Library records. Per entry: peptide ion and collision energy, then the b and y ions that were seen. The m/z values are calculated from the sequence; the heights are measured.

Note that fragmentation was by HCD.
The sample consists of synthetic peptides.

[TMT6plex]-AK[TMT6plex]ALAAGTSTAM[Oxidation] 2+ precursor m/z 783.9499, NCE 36
1) 166.053 [85] y1
2) 237.090 [60] y2
3) 301.207 [6] b1
4) 338.138 [12] y3
5) 425.170 [6] y4
6) 492.834 [60] b6(2+)
7) 521.345 [63] b7(2+)
8) 571.869 [100] b8(2+)
9) 615.385 [100] b9(2+)
10) 658.465 [22] b2
11) 665.908 [72] b10(2+)
12) 701.427 [32] b11(2+)
13) 729.502 [26] b3
14) 842.586 [40] b4
15) 913.624 [47] b5
16) 984.661 [28] b6
17) 1041.682 [28] b7
18) 1142.730 [22] b8
19) 1229.762 [10] b9
20) 1330.809 [7] b10
21) 1401.847 [3] b11

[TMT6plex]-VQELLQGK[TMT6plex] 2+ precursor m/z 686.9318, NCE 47
1) 329.239 [96] b1
2) 376.276 [28] y1
3) 433.297 [56] y2
4) 457.297 [67] b2
5) 561.356 [31] y3
6) 586.340 [100] b3
7) 674.440 [17] y4
8) 699.424 [41] b4
9) 787.524 [7] y5
10) 812.508 [13] b5
11) 916.567 [3] y6
12) 940.567 [4] b6
13) 997.588 [1] b7
14) 1044.625 [2] y7

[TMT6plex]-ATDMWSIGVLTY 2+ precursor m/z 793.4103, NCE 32
1) 182.081 [27] y1
2) 283.129 [25] y2
3) 396.213 [5] y3
4) 517.282 [17] b3
5) 648.322 [30] b4
6) 834.402 [37] b5
7) 921.434 [67] b6
8) 1034.518 [17] b7
9) 1091.539 [100] b8
10) 1190.608 [43] b9
11) 1303.692 [9] b10

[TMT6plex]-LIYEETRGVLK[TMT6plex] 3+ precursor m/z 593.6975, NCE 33
1) 245.184 [1] y2(2+)
2) 343.254 [12] b1
3) 376.276 [13] y1
4) 401.279 [2] y5(2+)
5) 451.803 [100] y6(2+)
6) 456.338 [8] b2
7) 489.360 [14] y2
8) 516.324 [18] y7(2+)
9) 567.821 [11] b7(2+)
10) 580.845 [2] y8(2+)
11) 596.332 [2] b8(2+)
12) 619.402 [4] b3
13) 645.450 [12] y4
14) 645.866 [1] b9(2+)
15) 662.377 [6] y9(2+)
16) 702.408 [2] b10(2+)
17) 718.919 [10] y10(2+)
18) 748.444 [9] b4
19) 877.487 [16] b5

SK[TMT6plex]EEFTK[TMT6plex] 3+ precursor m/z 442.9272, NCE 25
1) 223.152 [4] b2(2+)
2) 239.165 [9] y2(2+)
3) 287.674 [6] b3(2+)
4) 312.700 [5] y3(2+)
5) 352.195 [5] b4(2+)
6) 376.276 [85] y1
7) 445.297 [100] b2

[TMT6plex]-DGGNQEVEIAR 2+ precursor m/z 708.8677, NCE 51
1) 175.119 [100] y1
2) 246.156 [20] y2
3) 345.197 [88] b1
4) 359.240 [24] y3
5) 402.219 [25] b2
6) 459.240 [39] b3
7) 488.283 [7] y4
8) 573.283 [41] b4
9) 587.351 [14] y5
10) 701.342 [38] b5
11) 716.394 [3] y6
12) 830.384 [35] b6
13) 929.453 [4] b7
14) 1058.495 [2] b8
15) 1072.538 [12] y10

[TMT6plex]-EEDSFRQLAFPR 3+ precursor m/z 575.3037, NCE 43
1) 175.119 [100] y1
2) 210.124 [5] y3(2+)
3) 272.172 [71] y2
4) 359.213 [35] b1
5) 419.240 [24] y3
6) 444.264 [6] y7(2+)
7) 488.255 [27] b2
8) 490.277 [48] y4
9) 497.246 [29] b6(2+)
10) 517.798 [5] y8(2+)
11) 561.314 [45] y9(2+)
12) 603.282 [76] b3
13) 603.361 [19] y5
14) 617.817 [23] b8(2+)
15) 618.828 [8] y10(2+)
16) 653.335 [23] b9(2+)
17) 683.349 [6] y11(2+)
18) 690.314 [35] b4
19) 726.870 [6] b10(2+)
20) 731.420 [26] y6
21) 775.396 [5] b11(2+)
22) 837.383 [10] b5
23) 887.521 [5] y7
24) 993.484 [3] b6
25) 1121.542 [2] b7

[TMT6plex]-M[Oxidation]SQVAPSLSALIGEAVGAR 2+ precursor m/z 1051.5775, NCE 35
1) 175.119 [12] y1
2) 246.156 [1] y2
3) 303.178 [6] y3
4) 377.206 [9] b1
5) 402.246 [4] y4
6) 464.238 [4] b2
7) 473.283 [22] y5
8) 592.296 [16] b3
9) 602.326 [2] y6
10) 659.347 [13] y7
11) 691.365 [17] b4
12) 762.402 [22] b5
13) 772.431 [8] y8
14) 885.515 [6] y9
15) 946.487 [2] b7
16) 956.552 [8] y10
17) 1043.584 [14] y11
18) 1059.571 [2] b8
19) 1146.603 [1] b9
20) 1156.668 [6] y12
21) 1217.640 [3] b10
22) 1243.700 [7] y13
23) 1330.724 [2] b11
24) 1340.753 [100] y14
25) 1411.790 [57] y15
26) 1443.808 [1] b12
27) 1510.859 [20] y16
28) 1629.872 [1] b14
29) 1638.917 [12] y17
30) 1725.949 [17] y18

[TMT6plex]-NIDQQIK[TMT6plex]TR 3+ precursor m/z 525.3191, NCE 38
1) 175.119 [22] y1
2) 276.167 [4] y2
3) 317.216 [2] y3(2+)
4) 344.213 [14] b1
5) 373.758 [3] y4(2+)
6) 437.787 [3] y5(2+)
7) 457.297 [13] b2
8) 501.816 [100] y6(2+)
9) 559.330 [6] y7(2+)
10) 572.324 [67] b3
11) 615.872 [9] y8(2+)
12) 633.424 [3] y3
13) 649.895 [12] b7(2+)
14) 700.383 [21] b4
15) 828.441 [7] b5

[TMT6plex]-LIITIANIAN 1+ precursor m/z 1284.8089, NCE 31
1) 343.254 [25] b1
2) 456.338 [58] b2
3) 569.422 [59] b3
4) 670.470 [94] b4
5) 783.554 [72] b5
6) 854.591 [79] b6
7) 968.634 [100] b7
8) 1081.718 [54] b8
9) 1152.755 [21] b9

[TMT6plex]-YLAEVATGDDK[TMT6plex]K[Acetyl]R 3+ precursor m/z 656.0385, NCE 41
1) 175.119 [43] y1
2) 345.224 [6] y2
3) 351.745 [49] y3(2+)
4) 393.234 [72] b1
5) 409.258 [36] y4(2+)
6) 466.772 [3] y5(2+)
7) 495.283 [2] y6(2+)
8) 506.318 [46] b2
9) 545.806 [4] y7(2+)
10) 577.355 [49] b3
11) 581.325 [7] y8(2+)
12) 630.859 [12] y9(2+)
13) 695.380 [4] y10(2+)
14) 702.482 [15] y3
15) 706.397 [100] b4
16) 730.899 [9] y11(2+)
17) 787.441 [10] y12(2+)
18) 805.466 [26] b5
19) 817.509 [11] y4
20) 876.503 [11] b6
21) 896.498 [9] b12(2+)
22) 932.536 [3] y5
23) 989.558 [9] y6
24) 1090.605 [11] y7
25) 1149.599 [3] b9
26) 1161.643 [15] y8
27) 1260.711 [7] y9
28) 1264.626 [3] b10
29) 1389.754 [4] y10
30) 1460.791 [5] y11